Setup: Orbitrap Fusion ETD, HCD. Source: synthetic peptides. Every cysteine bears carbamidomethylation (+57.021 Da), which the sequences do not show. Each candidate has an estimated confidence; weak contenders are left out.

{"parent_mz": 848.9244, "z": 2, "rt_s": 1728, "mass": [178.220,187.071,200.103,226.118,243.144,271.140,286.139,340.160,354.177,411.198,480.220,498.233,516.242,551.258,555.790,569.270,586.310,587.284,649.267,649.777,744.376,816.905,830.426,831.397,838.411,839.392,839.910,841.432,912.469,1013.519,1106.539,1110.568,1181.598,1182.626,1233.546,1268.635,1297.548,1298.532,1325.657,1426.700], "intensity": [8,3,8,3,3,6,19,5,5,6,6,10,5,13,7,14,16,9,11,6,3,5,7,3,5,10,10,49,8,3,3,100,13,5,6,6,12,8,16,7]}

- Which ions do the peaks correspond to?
  200.103 (b3+); 226.118 (APG internal); 243.144 (a4+); 271.140 (b4+); 354.177 (b5-H2O+); 411.198 (b6-H2O+); 498.233 (b7-H2O+); 516.242 (b7+); 555.790 (y10++); 569.270 (b8-H2O+); 586.310 (y4+); 587.284 (b8+); 744.376 (y6+); 838.411 (b11-H2O+); 839.910 (p-H2O++); 841.432 (y7+); 912.469 (y8+); 1013.519 (y9+); 1110.568 (y10+); 1181.598 (y11+); 1268.635 (y12+); 1325.657 (y13+); 1426.700 (y14+)

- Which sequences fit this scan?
  GAAATGSAPTAPGTPWQR
Conf.: 99%

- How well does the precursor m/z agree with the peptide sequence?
  theoretical_mz=848.9237; error=+0.8 ppm.

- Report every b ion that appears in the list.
  b3, b4, b7 and b8.

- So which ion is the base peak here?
  It is y10+ at m/z 1110.568: the last 10 residues (PTAPGTPWQR), charge 1+.